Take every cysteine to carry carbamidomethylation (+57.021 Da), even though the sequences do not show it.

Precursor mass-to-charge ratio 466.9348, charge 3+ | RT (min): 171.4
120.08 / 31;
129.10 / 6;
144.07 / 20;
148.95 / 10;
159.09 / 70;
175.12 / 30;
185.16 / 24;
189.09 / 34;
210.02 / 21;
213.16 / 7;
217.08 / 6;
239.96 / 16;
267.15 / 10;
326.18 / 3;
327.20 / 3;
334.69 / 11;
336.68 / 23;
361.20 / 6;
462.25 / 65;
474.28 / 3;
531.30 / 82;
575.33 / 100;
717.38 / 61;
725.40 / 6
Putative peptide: IVNLNNGVLGMVR (almost certain)
Molecular formula: C60H107N19O17S
Theoretical neutral mass: 1397.7813 Da
Intensity explained: 36%
Bond coverage: 6 of 12
Source protein: Acetolactate synthase (ilvI, Q88DY8)
Precursor neutral mass: 1397.783 Da
Residues whose order the peaks leave open: I1-V2, L4-G7, G10-V12
Identified fragments: 575.33 is y5 | 462.25 is y4 | 175.12 is y1 | 185.16 is a2 | 213.16 is b2 | 725.40 is b7 | 327.20 is b3

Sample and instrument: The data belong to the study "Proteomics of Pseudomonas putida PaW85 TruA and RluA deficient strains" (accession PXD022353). Species sampled: Pseudomonas putida KT2440. Conditions of this sample: strain: PaW85 (KT2440 isogenic); material: whole cells; genotype: rluA deletion; medium: M9 glucose + casamino acids; time: mid-log phase. Proteins were subjected to digestion with trypsin. Mass spectrometer used: LTQ Orbitrap XL.